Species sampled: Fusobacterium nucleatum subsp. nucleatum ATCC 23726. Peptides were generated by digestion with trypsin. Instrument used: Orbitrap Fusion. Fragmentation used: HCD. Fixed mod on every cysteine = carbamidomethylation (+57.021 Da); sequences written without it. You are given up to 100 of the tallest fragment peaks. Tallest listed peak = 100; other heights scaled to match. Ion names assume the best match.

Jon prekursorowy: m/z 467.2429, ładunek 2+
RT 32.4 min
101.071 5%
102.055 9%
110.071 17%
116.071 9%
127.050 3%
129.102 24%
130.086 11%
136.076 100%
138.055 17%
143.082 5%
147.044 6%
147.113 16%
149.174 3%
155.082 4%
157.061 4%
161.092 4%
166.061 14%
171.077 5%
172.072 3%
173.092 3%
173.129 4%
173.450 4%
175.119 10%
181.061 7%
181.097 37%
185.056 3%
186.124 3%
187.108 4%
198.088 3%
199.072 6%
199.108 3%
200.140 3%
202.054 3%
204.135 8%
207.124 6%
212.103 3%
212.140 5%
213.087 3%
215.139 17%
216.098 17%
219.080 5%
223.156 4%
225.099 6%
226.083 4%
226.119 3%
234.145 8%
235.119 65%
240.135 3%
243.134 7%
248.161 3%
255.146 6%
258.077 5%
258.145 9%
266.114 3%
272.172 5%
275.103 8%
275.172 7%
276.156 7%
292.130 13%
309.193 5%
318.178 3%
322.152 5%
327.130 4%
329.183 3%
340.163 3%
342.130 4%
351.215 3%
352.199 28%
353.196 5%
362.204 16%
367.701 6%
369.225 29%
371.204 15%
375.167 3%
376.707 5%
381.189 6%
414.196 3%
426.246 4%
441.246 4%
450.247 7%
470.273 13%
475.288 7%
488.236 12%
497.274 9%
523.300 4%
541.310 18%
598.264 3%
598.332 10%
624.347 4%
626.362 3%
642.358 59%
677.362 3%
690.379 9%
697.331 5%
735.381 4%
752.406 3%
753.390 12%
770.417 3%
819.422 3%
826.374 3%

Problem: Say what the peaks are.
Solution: 175.119 = y1 +R; 272.172 = y2 +P; 369.225 = y3 +P; 470.273 = y4 +T; 541.310 = y5 +A; 642.358 = y6 +T; 770.417 = y7 +Q; 292.130 = b2 +YQ; 255.146 = y2-NH3; 351.215 = y3-H2O; 352.199 = y3-NH3; 523.300 = y5-H2O; 624.347 = y6-H2O; 752.406 = y7-H2O; 753.390 = y7-NH3; 376.707 = y7-H2O++; 275.103 = b2-NH3; 375.167 = b3-H2O; 101.071 = imm. Q; 136.076 = imm. Y

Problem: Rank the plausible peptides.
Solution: YQTATPPR (0.99)
Probable co-eluting peptide: IESQISAGK (2+), giving 147.113 = y1; 204.135 = y2; 243.134 = b2; 275.172 = y3; 362.204 = y4; 475.288 = y5; 690.379 = y7; 819.422 = y8